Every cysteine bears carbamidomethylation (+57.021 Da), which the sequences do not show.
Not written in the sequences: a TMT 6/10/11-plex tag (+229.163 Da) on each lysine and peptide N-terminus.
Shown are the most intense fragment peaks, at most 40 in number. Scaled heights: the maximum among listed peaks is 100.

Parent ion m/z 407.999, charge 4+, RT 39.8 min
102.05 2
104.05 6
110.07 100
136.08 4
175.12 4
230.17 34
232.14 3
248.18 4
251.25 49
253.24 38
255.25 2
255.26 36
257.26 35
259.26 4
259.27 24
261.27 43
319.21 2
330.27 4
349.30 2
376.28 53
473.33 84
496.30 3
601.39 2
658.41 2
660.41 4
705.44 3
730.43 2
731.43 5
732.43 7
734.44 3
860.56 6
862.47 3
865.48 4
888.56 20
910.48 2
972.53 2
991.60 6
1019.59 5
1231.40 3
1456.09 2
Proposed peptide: KATEMHPK
Conf.: 98%
Could also be: none in contention
Formula: C64[13C]12H128N15[15N]3O18S | Theoretical neutral mass: 1627.9688 Da | Explained intensity: 51% | Protein's organism: Mytilus galloprovincialis | Precursor neutral mass: 1627.967 Da | Stretches of unproven order: K1-E4
Ion assignments:
102.05 2 E immonium
104.05 6 M immonium
110.07 100 H immonium
136.08 4 ?
175.12 4 ?
230.17 34 intact tag
232.14 3 ?
248.18 4 ?
251.25 49 ?
253.24 38 ?
255.25 2 ?
255.26 36 ?
257.26 35 ?
259.26 4 ?
259.27 24 ?
261.27 43 ?
319.21 2 ?
330.27 4 ?
349.30 2 ?
376.28 53 y1+
473.33 84 y2+
496.30 3 ?
601.39 2 ?
658.41 2 ?
660.41 4 ?
705.44 3 ?
730.43 2 ?
731.43 5 ?
732.43 7 ?
734.44 3 ?
860.56 6 a4+
862.47 3 ?
865.48 4 ?
888.56 20 b4+
910.48 2 ?
972.53 2 ?
991.60 6 a5+
1019.59 5 b5+
1231.40 3 ?
1456.09 2 ?

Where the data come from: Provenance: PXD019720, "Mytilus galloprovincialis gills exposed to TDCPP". Source organism: Mytilus galloprovincialis. Recorded for this sample: run type: fraction series; material: gills; mixed conditions: control, solvent control (acetone) and TDCPP 10 µg/L at 7 and 28 days; extract: high pH reversed-phase peptide fraction; fraction: fraction 6. The sample was digested using trypsin. Data were collected on LTQ Orbitrap Elite.